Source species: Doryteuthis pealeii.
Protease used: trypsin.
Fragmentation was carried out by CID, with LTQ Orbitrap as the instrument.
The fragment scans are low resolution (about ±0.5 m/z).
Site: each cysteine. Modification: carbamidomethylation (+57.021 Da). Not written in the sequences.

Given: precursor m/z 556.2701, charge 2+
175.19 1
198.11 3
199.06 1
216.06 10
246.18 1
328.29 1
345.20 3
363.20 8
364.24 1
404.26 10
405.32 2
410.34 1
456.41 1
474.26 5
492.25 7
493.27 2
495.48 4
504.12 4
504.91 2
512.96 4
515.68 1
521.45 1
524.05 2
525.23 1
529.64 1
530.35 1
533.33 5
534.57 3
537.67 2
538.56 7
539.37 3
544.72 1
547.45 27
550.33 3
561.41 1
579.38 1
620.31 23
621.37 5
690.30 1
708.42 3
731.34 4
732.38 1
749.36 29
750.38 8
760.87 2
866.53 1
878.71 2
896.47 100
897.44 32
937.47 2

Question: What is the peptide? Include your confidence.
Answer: SKFESEGTAR (confidence 99%)

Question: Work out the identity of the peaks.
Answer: 198.11 = b2-H2O, 216.06 = b2, 345.20 = b3-H2O, 363.20 = b3, 364.24 = b3+i, 404.26 = y4, 405.32 = y4+i, 474.26 = b4-H2O, 492.25 = b4, 493.27 = b4+i, 512.96 = y9(2+), 533.33 = y5, 547.45 = precursor-H2O(2+), 620.31 = y6, 621.37 = y6+i, 708.42 = b6, 731.34 = y7-H2O, 749.36 = y7, 750.38 = y7+i, 896.47 = y8, 897.44 = y8+i

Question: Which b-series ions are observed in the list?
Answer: b2, b3, b4 and b6.

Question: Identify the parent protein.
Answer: Myosin heavy chain isoform C (MYH, G4V4Y8), residues 1373 to 1382.